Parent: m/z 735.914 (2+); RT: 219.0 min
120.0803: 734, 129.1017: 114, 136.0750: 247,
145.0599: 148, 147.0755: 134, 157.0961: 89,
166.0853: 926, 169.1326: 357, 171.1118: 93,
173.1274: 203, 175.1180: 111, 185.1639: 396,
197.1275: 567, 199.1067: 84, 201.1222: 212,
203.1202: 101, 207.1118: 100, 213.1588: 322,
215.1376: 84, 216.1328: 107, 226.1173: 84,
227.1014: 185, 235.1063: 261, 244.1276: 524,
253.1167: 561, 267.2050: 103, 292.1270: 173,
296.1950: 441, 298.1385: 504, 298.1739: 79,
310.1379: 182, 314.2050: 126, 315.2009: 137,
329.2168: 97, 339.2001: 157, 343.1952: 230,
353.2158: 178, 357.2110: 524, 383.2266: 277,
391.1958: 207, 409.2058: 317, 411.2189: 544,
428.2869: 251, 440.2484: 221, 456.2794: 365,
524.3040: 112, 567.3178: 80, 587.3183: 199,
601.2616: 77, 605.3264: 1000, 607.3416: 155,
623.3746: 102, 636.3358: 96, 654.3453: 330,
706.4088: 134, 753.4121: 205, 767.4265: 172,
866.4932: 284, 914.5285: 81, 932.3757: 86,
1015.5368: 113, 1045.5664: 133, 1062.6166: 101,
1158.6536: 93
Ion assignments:
ion	m/z
y1	166.0853
y2	253.1167
y3	310.1379
y4	409.2058
y6	605.3264
y10	1015.5368
b2	213.1588
b4	357.2110
b5	456.2794
b8	753.4121
b9	866.4932
b11	1062.6166
y2-H2O	235.1063
y3-H2O	292.1270
y4-H2O	391.1958
y6-H2O	587.3183
b4-H2O	339.2001
a2	185.1639
a4	329.2168
a5	428.2869
GV-CO internal	129.1017
SG internal	145.0599
GV internal	157.0961
VP-CO internal	169.1326
VP internal	197.1275
PE-CO internal	199.1067
VSG-H2O internal	226.1173
PE internal	227.1014
VSG internal	244.1276
PVV internal	296.1950
PEA internal	298.1385
VSGV internal	343.1952
PVVG internal	353.2158
PEAI internal	411.2189
PVVGS internal	440.2484
PEAIPV internal	607.3416
imm F	120.0803
Possible peptides:
1) IVSGVPEAIPVVGSF, probability 0.99
Mods: none
Chemical formula: C69H111N15O20
Calculated mass: 1469.8130 Da
Cleavages seen: 9 of 14
Measured neutral mass: 1469.813 Da
Specificity: one end was not made by the enzyme
Residues whose order the peaks leave open: I1-V2, S3-G4, P6-A8, P10-V11

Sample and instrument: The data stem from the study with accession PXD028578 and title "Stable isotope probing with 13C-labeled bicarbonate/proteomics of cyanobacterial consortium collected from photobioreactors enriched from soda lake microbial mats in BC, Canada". Sample: Phormidium sp. OSCR. Cell pellets lysed in SDT buffer with bead beating and heating; FASP tryptic digestion; nanoLC on 50 cm PepMap C18 column, 260 min gradient, Q Exactive Plus Orbitrap; 13C/12C of peptides by Calis-p. The sample was digested using trypsin. The data were collected using HCD fragmentation.